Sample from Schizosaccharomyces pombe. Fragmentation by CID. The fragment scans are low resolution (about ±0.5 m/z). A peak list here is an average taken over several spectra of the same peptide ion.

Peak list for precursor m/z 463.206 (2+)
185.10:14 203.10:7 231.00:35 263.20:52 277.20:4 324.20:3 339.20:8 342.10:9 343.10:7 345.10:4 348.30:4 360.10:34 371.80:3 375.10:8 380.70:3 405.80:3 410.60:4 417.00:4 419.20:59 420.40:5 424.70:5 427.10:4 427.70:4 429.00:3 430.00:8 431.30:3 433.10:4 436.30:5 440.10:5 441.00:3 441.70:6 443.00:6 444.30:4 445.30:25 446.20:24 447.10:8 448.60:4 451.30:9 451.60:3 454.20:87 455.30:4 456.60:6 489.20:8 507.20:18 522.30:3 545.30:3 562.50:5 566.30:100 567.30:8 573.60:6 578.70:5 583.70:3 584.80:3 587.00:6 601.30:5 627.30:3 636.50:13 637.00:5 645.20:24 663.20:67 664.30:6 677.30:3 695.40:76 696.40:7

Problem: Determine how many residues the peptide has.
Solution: 7 residues.

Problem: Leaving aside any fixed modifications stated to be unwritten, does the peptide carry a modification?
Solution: Negative.

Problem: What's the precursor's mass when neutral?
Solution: First m/z − 1.00728, then × 2: 924.397 Da.

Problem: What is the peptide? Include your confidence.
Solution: DDEFRPF 0.99

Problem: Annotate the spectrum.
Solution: {"203.10": "a2", "231.00": "b2", "263.20": "y2", "339.20": "y5-H2O^2", "342.10": "b3-H2O", "360.10": "b3", "419.20": "y3", "420.40": "y3 isotope", "454.20": "p-H2O^2", "489.20": "b4-H2O", "507.20": "b4", "566.30": "y4", "567.30": "y4 isotope", "645.20": "b5-H2O", "663.20": "b5", "664.30": "b5 isotope", "677.30": "y5-H2O", "695.40": "y5", "696.40": "y5 isotope"}

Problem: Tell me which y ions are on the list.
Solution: y2, y3, y4 and y5.

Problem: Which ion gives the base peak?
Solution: You are looking at y4 at m/z 566.30, which corresponds to the last 4 residues (FRPF), charge 1+.

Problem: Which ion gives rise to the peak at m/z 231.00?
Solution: Peak m/z 231.00 -> b2: the first 2 residues (DD), charge 1+.